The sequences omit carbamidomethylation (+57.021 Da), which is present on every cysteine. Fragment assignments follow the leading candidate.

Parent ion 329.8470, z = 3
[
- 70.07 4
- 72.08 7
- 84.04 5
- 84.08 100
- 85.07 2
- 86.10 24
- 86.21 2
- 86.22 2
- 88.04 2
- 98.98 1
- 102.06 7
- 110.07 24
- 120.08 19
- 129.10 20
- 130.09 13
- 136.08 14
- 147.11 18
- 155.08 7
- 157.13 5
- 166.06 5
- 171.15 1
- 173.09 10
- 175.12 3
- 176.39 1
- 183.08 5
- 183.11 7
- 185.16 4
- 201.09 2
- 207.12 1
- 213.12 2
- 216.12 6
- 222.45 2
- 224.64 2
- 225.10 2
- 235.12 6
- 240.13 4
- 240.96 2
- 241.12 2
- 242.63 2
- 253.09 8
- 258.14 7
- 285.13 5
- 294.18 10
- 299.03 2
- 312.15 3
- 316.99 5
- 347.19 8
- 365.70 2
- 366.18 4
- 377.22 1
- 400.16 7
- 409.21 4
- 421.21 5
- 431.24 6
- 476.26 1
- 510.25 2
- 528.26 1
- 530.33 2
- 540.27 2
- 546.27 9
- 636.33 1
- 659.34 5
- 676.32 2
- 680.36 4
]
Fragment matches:
- Imm-E-18, 84.04
- Imm-K-17, 84.08
- Imm-L/I, 86.10
- Imm-D, 88.04
- Imm-E, 102.06
- Imm-H, 110.07
- Imm-F, 120.08
- y1-18, 129.10
- y1-17, 130.09
- y1, 147.11
- b4-17^2, 213.12
- y3^2, 216.12
- b2-18, 240.13
- b2-17, 241.12
- b2, 258.14
- y2, 294.18
- b3-17, 312.15
- y6^2, 365.70
- int. DHF, 400.16
- b7^2, 421.21
- y3, 431.24
- y4-18, 528.26
- b5-17, 540.27
- y4, 546.27
- y5, 659.34
Proposed peptide: KEALDHFK
Estimated confidence: 0.99
Also possible: -
Mods: none
Elemental formula: C45H70N12O13
Error: +0.6 ppm
Explained intensity: 67%
Species: Verticillium dahliae
Residues whose order the peaks leave open: K1-E2

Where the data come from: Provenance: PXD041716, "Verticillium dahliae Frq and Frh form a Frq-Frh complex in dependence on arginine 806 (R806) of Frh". Sample organism: Verticillium dahliae JR2. The sample: strain: JR2; material: mycelium; medium: simulated xylem medium; time: 2 days; extract: GFP pull-down eluate. The proteins underwent trypsin digestion. Acquired on Q Exactive HF. Fragment peaks have been charge-reduced to 1+ wherever their charge could be determined.